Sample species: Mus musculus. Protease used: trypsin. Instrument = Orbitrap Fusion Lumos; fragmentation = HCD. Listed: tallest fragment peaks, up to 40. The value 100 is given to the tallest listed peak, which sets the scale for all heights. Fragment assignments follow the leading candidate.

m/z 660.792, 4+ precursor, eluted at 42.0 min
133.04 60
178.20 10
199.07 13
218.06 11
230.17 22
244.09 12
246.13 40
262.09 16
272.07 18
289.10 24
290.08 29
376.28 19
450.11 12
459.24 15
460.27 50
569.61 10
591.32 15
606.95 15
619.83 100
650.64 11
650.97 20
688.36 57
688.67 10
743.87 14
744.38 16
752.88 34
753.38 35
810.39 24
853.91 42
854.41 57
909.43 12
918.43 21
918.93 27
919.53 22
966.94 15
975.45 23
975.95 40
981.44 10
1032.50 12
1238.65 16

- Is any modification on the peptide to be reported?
  Yes. To report: carbamidomethylation on C3, carbamidomethylation on C5, carbamidomethylation on C17 and a TMT 6/10/11-plex tag on K20.

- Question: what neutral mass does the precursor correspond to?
  It is 2639.139 Da, since (m/z − 1.00728) × 4 gives that value.

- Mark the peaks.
  y1 +K[TMT6plex] = 376.28; y5 = 919.53; y5^2+ = 460.27; y7^2+ +FD = 591.32; y8 +G = 1238.65; y8^2+ = 619.83; y9^2+ +H = 688.36; y9^3+ = 459.24; y10^2+ +E = 752.88; y11^2+ +D = 810.39; y12^2+ +S = 853.91; y12^3+ = 569.61; y13^2+ +E = 918.43; y14^2+ +N = 975.45; y14^3+ = 650.64; b3 +AGC[Carbamidomethyl] = 289.10; y10-H2O^2+ = 743.87; y13-H2O^2+ = 909.43; y14-NH3^2+ = 966.94; int. GC[Carbamidomethyl] = 218.06; int. NE = 244.09; int. C[Carbamidomethyl]E-CO = 262.09; int. C[Carbamidomethyl]E-H2O = 272.07; int. C[Carbamidomethyl]E = 290.08; int. C[Carbamidomethyl]EC[Carbamidomethyl] = 450.11; C(cam) immonium = 133.04; intact tag = 230.17; y14^3+ M+1 = 650.97; y10-H2O^2+ M+1 = 744.38; y10^2+ M+1 = 753.38; y12^2+ M+1 = 854.41; y13^2+ M+1 = 918.93; y14^2+ M+1 = 975.95

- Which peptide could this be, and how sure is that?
  AGC[Carbamidomethyl]EC[Carbamidomethyl]LNESDEHGFDNC[Carbamidomethyl]LRK[TMT6plex]
Match confidence: 99%

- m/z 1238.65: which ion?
  The peak at m/z 1238.65 is assigned to y8, which represents the last 8 residues (GFDNCLRK), charge 1+.

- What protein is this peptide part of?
  Thioredoxin-like protein 1 (Txnl1, Q8CDN6), residues 133 to 152.